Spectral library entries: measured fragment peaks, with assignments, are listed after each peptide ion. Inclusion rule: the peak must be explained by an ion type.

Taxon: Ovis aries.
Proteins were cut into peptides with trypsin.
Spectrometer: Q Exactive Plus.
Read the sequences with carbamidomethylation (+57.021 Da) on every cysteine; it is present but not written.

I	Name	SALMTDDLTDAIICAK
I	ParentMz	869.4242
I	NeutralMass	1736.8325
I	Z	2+
mass/charge I label
129.10 24 y1-H2O
131.08 18 a2
147.11 17 y1
159.08 39 b2
218.15 20 y2
272.16 100 b3
332.11 14 int(TDD)
378.18 86 y3
401.20 15 int(LTDA)
491.26 71 y4
604.35 24 y5
675.39 31 y6
734.31 13 b7
790.41 25 y7
847.39 16 b8
891.46 45 y8
1004.55 19 y9
1119.57 20 y10
1234.60 29 y11
1335.65 51 y12
1466.69 14 y13
Conf.: very strong

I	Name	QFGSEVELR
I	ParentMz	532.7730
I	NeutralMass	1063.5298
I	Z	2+
mass/charge I label
84.04 30 Imm-E-H2O
86.10 100 Imm-L/I
101.07 19 a1
102.06 18 Imm-E
120.08 53 Imm-F
158.09 13 y1-NH3
175.12 73 y1
248.14 21 a2
259.11 22 b2-NH3
288.20 51 y2
417.24 26 y3
516.31 35 y4
523.77 24 precursor-H2O^2
645.36 23 y5
732.39 13 y6
789.41 64 y7
Conf.: very strong